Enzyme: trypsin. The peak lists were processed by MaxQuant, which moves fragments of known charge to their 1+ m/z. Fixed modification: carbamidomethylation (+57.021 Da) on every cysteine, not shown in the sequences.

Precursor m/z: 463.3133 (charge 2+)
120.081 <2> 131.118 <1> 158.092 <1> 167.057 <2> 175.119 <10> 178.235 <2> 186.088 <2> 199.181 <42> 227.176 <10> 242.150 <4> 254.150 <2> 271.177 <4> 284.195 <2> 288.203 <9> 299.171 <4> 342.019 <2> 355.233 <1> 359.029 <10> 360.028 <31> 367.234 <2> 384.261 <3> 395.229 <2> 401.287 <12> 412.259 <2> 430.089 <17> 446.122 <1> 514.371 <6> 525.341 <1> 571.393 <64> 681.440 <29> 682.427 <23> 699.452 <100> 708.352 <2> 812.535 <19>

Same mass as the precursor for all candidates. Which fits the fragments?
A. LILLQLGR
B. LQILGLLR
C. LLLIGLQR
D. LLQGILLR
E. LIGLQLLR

Which one? D, LLQGILLR.

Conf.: almost certain
Peak labels: 175.119 = y1 | 288.203 = y2 | 401.287 = y3 | 514.371 = y4 | 571.393 = y5 | 699.452 = y6 | 812.535 = y7 | 227.176 = b2 | 355.233 = b3 | 412.259 = b4 | 525.341 = b5 | 158.092 = y1-NH3 | 271.177 = y2-NH3 | 384.261 = y3-NH3 | 682.427 = y6-NH3 | 395.229 = b4-NH3 | 199.181 = a2 | 186.088 = QG internal | 242.150 = LQ internal | 284.195 = GIL internal | 299.171 = LQG internal